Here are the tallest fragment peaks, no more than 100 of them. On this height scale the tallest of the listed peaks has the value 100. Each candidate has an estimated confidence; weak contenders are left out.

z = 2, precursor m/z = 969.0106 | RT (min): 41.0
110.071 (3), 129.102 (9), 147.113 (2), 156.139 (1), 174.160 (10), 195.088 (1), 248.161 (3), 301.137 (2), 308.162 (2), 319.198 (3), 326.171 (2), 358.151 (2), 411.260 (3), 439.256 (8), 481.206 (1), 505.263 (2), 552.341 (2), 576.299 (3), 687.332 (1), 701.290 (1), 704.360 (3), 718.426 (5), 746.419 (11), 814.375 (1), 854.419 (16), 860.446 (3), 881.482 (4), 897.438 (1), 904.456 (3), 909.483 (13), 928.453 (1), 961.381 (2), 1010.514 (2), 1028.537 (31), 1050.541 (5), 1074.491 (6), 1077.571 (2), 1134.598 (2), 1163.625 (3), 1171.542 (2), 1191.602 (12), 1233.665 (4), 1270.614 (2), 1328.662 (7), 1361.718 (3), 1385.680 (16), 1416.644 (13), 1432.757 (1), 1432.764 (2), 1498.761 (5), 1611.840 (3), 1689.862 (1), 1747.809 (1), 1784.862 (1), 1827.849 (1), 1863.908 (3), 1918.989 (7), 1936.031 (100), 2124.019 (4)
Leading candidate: (pyro)-QTILIGHYPAGVQAGEATK (confidence 0.99)
Modified residues: cyclisation to pyroglutamate on the N-terminus
Calculated mass: 1936.0054 Da
Precursor error: +0.6 ppm
Matched intensity: 46%
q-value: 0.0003
Observed mass: 1936.007 Da
Order taken from the database: Q1-I3, P9-A10, G15-E16
Peak labels:
147.113: y1
248.161: y2
319.198: y3
505.263: y5
576.299: y6
704.360: y7
860.446: y9
1028.537: y11
1191.602: y12
1328.662: y13
1385.680: y14
1498.761: y15
1611.840: y16
326.171: b3
439.256: b4
552.341: b5
746.419: b7
909.483: b8
1077.571: b10
1134.598: b11
1233.665: b12
1361.718: b13
1432.757: b14
1689.862: b17
129.102: y1-H2O
687.332: y7-NH3
308.162: b3-H2O
411.260: a4
718.426: a7
195.088: GH internal
358.151: GHY internal
110.071: imm. H

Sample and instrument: The digest was prepared with trypsin.